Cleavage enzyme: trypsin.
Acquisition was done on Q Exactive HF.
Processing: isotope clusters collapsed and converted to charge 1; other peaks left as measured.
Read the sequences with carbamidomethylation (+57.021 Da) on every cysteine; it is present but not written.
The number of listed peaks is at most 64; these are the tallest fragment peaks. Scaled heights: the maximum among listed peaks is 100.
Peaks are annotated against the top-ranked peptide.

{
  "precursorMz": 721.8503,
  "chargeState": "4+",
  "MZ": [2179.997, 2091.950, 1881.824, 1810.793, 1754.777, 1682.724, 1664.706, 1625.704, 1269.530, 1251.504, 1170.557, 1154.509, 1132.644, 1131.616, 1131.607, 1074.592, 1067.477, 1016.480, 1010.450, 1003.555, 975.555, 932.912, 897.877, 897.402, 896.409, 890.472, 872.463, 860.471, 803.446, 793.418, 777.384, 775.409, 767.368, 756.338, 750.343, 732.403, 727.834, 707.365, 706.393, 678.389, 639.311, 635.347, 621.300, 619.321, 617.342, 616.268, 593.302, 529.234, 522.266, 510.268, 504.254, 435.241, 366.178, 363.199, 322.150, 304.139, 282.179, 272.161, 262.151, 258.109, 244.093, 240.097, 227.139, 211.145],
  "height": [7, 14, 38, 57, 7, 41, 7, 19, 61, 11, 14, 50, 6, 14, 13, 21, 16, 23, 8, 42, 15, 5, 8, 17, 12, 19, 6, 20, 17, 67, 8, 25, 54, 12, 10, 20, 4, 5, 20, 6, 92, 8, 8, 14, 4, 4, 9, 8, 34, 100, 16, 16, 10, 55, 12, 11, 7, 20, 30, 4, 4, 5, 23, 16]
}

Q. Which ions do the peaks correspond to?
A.
ion	m/z
y(2) +SR	262.15
y(3) +T	363.20
y(4) +F	510.27
y(5) +E	639.31
y(6) +Q	767.37
y(7) +E	896.41
y(8) +N	1010.45
y(9) +G	1067.48
y(10) +S	1154.51
y(11) +D	1269.53
y(13)(2+) +GK	727.83
y(14)(2+) +G	756.34
y(15) +N	1625.70
y(16) +G	1682.72
y(18) +GA	1810.79
y(19) +A	1881.82
y(21) +PL	2091.95
b(3) +SAL	272.16
b(6) +PSH	593.30
b(7) +L	706.39
b(8) +S	793.42
b(9) +P	890.47
b(10) +L	1003.56
b(11) +A	1074.59
b(12) +G	1131.62
y(5)-H2O	621.30
y(6)-NH3	750.34
y(11)-H2O	1251.50
y(16)-H2O	1664.71
y(19)-NH3(2+)	932.91
b(8)-H2O	775.41
b(9)-H2O	872.46
b(16)-NH3(2+)	707.37
a(7)	678.39
a(10)	975.56
internal-LP	211.15
internal-EQ-H2O	240.10
internal-NE	244.09
internal-EQ	258.11
internal-ALP	282.18
internal-PSH-H2O	304.14
internal-PSH	322.15
internal-PSHLS	522.27
internal-PSHLSP	619.32

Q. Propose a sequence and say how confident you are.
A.
* SALPSHLSPLAGAGNGGKDSGNEQEFTSR [near certain, 99%]

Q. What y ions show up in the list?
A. y2, y3, y4, y5, y6, y7, y8, y9, y10, y11, y13, y14, y15, y16, y18, y19 and y21.

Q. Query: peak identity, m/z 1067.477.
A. Peak at m/z 1067.477, assigned y(9): the last 9 residues (GNEQEFTSR), charge 1+.